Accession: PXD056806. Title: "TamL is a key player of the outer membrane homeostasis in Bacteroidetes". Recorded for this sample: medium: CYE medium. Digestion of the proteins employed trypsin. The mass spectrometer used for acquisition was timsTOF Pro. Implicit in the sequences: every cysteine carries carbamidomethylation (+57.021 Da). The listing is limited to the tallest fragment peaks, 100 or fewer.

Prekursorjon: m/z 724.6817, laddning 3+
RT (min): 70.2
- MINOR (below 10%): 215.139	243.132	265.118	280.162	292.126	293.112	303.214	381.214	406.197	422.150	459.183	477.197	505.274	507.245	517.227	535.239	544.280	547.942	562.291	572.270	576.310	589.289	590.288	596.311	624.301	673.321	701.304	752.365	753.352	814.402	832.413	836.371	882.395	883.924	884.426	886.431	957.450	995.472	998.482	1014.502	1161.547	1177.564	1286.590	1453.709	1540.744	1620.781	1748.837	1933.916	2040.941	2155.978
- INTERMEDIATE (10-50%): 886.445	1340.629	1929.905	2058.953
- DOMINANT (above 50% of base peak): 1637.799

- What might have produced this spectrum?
  - IEYEPSIYYQYFASDKR, probability 0.99

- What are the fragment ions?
  a2 215.139 | b2 243.132 | EY-CO internal 265.118 | EY internal 293.112 | y2 303.214 | b3 406.197 | YEPS internal 477.197 | y4 505.274 | a4 507.245 | b4-H2O 517.227 | b4 535.239 | y5 576.310 | y9++ 589.289 | PSIYY internal 624.301 | PSIYYQ internal 752.365 | b7-H2O 814.402 | b7 832.413 | y14++ 883.924 | y14++ isotope 884.426 | y7 886.445 | b8 995.472 | y8 1014.502 | y9 1177.564 | b10 1286.590 | y10 1340.629 | y11 1453.709 | y12 1540.744 | y13-NH3 1620.781 | y13 1637.799 | y14-H2O 1748.837 | y15 1929.905 | y16-H2O 2040.941 | y16 2058.953